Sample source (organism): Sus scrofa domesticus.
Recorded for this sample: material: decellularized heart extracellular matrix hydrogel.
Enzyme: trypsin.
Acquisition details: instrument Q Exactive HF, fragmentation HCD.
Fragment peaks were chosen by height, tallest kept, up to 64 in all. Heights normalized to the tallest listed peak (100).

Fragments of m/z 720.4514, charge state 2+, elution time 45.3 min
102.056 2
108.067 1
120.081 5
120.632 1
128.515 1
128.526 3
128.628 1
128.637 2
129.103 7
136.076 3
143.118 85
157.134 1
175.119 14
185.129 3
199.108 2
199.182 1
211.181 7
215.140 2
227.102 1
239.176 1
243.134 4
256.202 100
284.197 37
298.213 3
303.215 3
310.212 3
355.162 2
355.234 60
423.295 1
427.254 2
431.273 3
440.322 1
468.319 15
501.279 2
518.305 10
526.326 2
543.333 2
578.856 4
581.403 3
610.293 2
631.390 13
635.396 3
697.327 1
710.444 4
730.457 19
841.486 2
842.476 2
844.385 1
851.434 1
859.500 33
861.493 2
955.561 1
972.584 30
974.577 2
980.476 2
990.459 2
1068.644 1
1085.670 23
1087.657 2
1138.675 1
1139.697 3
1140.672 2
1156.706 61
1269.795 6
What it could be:
1) [Carbamidomethyl]-LIALLEVLSQKR - 90%
PTMs: carbamidomethylation on the N-terminus | Formula: C65H118N18O18 | Precursor error: +0.8 ppm | Matched intensity: 89% | Bond coverage: 11 of 11 | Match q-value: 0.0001 | Neutral mass: 1438.888 Da
Explained peaks: 102.056 -> immonium E, 143.118 -> a1, 157.134 -> int. IA-CO, 175.119 -> y1, 185.129 -> int. IA, 215.140 -> int. LE-CO, 243.134 -> int. LE, 256.202 -> a2, 284.197 -> b2, 298.213 -> int. IAL, 303.215 -> y2, 355.234 -> b3, 427.254 -> int. ALLE, 431.273 -> y3, 440.322 -> a4, 468.319 -> b4, 501.279 -> y4-NH3, 518.305 -> y4, 543.333 -> y9 2+, 578.856 -> y10 2+, 581.403 -> b5, 631.390 -> y5, 635.396 -> y11 2+, 710.444 -> b6, 730.457 -> y6, 841.486 -> y7-H2O, 842.476 -> y7-NH3, 859.500 -> y7, 955.561 -> y8-NH3, 972.584 -> y8, 1068.644 -> y9-NH3, 1085.670 -> y9, 1156.706 -> y10, 1269.795 -> y11